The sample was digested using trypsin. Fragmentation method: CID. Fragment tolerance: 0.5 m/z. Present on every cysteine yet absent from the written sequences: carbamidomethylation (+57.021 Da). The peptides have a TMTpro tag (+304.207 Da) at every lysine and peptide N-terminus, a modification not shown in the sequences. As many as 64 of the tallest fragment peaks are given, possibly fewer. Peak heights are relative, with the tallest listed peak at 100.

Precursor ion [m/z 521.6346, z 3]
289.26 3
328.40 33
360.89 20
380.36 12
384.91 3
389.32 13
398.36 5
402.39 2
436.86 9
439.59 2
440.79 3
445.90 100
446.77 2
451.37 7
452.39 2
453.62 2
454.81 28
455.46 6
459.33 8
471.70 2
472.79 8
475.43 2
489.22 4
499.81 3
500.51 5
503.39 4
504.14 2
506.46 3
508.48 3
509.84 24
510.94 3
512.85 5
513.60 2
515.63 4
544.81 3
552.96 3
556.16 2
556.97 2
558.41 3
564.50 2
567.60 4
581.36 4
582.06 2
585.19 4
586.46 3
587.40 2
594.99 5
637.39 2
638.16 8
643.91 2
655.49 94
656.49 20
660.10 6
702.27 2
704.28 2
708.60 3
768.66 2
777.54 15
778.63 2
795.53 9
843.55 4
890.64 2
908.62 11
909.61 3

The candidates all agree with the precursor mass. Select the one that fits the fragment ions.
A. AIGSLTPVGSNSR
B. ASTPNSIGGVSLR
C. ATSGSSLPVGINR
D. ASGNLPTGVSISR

C, sequence ATSGSSLPVGINR. The b and y ion matches total 1 for A, 3 for B, 14 for C and 0 for D.

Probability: 99%
Peak annotations: 289.26 -> y2+ +NR, 402.39 -> y3+ +I, 459.33 -> y4+ +G, 558.41 -> y5+ +V, 655.49 -> y6+ +P, 328.40 -> y6++, 768.66 -> y7+ +L, 384.91 -> y7++, 500.51 -> y10++ +GSS, 564.50 -> b3+ +ATS, 708.60 -> b5+ +GS, 795.53 -> b6+ +S, 908.62 -> b7+ +L, 454.81 -> b7++, 777.54 -> b6-H2O+, 389.32 -> b6-H2O++, 445.90 -> b7-H2O++, 656.49 -> y6+ M+1, 778.63 -> b6-H2O+ M+1, 909.61 -> b7+ M+1